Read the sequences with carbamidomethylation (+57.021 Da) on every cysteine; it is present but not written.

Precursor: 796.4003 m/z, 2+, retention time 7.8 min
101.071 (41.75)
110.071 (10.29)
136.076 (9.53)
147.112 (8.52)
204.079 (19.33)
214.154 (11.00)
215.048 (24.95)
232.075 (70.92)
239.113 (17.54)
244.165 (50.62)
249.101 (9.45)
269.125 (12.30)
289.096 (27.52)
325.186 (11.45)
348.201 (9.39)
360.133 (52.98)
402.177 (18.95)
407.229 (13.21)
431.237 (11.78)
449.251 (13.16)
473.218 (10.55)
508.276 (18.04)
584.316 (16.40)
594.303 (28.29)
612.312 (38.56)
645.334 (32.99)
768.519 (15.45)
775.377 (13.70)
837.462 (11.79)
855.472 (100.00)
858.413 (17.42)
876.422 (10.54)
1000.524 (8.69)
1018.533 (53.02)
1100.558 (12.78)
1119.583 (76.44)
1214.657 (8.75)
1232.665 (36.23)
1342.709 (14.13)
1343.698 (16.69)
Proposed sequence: ACQLTYPLHTYPK
Confidence: secure
Mods: only the fixed ones
Chemical formula: C73H110N18O20S
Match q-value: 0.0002
Observed mass: 1590.786 Da
Peak identities:
101.071 Q immonium
110.071 H immonium
136.076 Y immonium
147.112 y1
204.079 a2
232.075 b2
239.113 int. HT
244.165 y2
289.096 int. CQ
348.201 int. PLH
360.133 b3
402.177 int. CQL
407.229 y3
449.251 int. PLHT
473.218 b4
508.276 y4
612.312 int. PLHTY
645.334 y5
837.462 y7-H2O
855.472 y7
1000.524 y8-H2O
1018.533 y8
1119.583 y9
1214.657 y10-H2O
1232.665 y10
1342.709 y11-H2O
1343.698 y11-NH3

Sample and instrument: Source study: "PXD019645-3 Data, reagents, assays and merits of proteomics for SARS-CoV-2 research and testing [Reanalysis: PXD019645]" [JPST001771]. Experimental condition: material: cells. Digestion protease: trypsin. Acquisition instrument: Orbitrap Fusion Lumos.